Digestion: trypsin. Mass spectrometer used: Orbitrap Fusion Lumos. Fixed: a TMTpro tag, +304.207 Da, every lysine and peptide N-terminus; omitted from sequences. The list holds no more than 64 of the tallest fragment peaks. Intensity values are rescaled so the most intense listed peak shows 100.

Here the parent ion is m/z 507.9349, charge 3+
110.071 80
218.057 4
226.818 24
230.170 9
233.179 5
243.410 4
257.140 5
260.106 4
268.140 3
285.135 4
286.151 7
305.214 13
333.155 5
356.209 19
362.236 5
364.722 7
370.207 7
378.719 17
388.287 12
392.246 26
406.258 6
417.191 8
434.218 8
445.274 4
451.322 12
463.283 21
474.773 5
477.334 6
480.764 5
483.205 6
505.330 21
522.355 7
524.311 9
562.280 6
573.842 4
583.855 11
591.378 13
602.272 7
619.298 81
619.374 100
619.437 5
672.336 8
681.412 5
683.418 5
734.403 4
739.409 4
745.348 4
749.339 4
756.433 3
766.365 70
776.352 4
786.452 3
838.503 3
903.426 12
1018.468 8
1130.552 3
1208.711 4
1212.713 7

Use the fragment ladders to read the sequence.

Precursor m/z = 507.9349, charge = 3+, neutral mass = 1520.783 Da.

Series: y; read from: C-terminus; start: water plus a proton (19.018):
y(n) 434.218: +415.200 = a gap of unknown composition
y(n) 562.280: +128.062 = Q
y(n) 619.298: +57.018 = G
y(n) 766.365: +147.067 = F
y(n) 903.426: +137.061 = H
y(n) 1130.552: +227.126 = a gap consistent with A + R, or L/I + N, or Q + V
Difference between MH+ and the last y ion: 391.24 = S with the terminal +304.21

b series, N-terminal residue first, counted from a proton (1.007):
b1 392.246: +391.239 = S with the terminal +304.21
b2 505.330: +113.084 = L/I
b3 619.374: +114.044 = N
b4 756.433: +137.059 = H

What the steps support is SLNHFGQ<gap 415.200>; they leave the rest open. Mass does not tell L from I, so L stands for either.

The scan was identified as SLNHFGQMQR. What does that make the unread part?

The gap of 415.200 is MQR, calculated 415.200.
Whole peptide: calculated 1520.784 Da, measured 1520.783.

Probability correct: 99%
Ions assigned:
434.218 y3
562.280 y4
619.298 y5
766.365 y6
903.426 y7
1130.552 y9
392.246 b1
505.330 b2
619.374 b3
756.433 b4
378.719 b4²⁺
480.764 b6²⁺
286.151 y2-NH3
417.191 y3-NH3
602.272 y5-NH3
749.339 y6-NH3
739.409 b4-NH3
370.207 b4-NH3²⁺
477.334 a2
591.378 a3
257.140 internal HF-CO
260.106 internal QM
285.135 internal HF
333.155 internal FGQ
110.071 imm H
305.214 cleaved tag